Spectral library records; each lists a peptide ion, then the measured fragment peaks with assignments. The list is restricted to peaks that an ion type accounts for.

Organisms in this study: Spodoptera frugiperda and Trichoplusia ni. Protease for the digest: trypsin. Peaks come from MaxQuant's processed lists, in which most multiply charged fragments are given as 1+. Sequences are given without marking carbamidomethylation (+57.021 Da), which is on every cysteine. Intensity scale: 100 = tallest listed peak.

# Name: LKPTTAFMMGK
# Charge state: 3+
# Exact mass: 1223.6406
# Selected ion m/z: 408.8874
# M/Z  Relative intensity  Ion
335.175  100  y3
204.135  82  y2
120.081  79  imm(F)
466.216  75  y4
129.103  65  y1-H2O
613.283  57  y5
251.122  25  int(FM-CO)
282.145  22  int(PTT-H2O)
147.113  19  y1
371.193  18  y10³⁺
684.321  17  y6
186.124  15  y2-H2O
279.117  14  int(FM)
181.097  12  int(PT-H2O)
130.087  10  y1-NH3
171.113  10  int(PT-CO)
199.108  9  int(PT)
886.419  9  y8
191.118  8  int(AF-CO)
219.113  8  int(AF)
300.156  8  int(PTT)
235.094  8  int(MM-CO)
785.370  8  y7
242.186  7  b2
350.154  7  int(AFM)
612.375  6  b6
595.352  6  b6-NH3
263.090  5  int(MM)
518.259  5  int(PTTAF)
226.156  4  int(KP)
187.108  4  y2-NH3
983.465  3  y9
1111.569  3  y10
Confidence in the match: 99%

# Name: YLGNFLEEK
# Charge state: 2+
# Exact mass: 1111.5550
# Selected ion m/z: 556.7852
# M/Z  Relative intensity  Ion
136.076  100  imm(Y)
249.160  41  a2
836.414  21  y7
319.140  14  int(GNF)
120.081  14  imm(F)
276.154  12  y2
129.102  11  y1-H2O
147.113  10  y1
387.189  10  y3-H2O
258.145  7  y2-H2O
172.072  6  int(GN)
130.087  6  y1-NH3
405.197  5  y3
215.139  5  int(LE-CO)
518.284  5  y4
949.500  5  y8
243.134  5  int(LE)
665.351  4  y5
233.165  3  int(FL-CO)
432.225  3  int(LGNF)
261.160  3  int(FL)
390.202  2  y6²⁺
779.395  2  y6
372.177  2  int(LEE)
Confidence in the match: 99%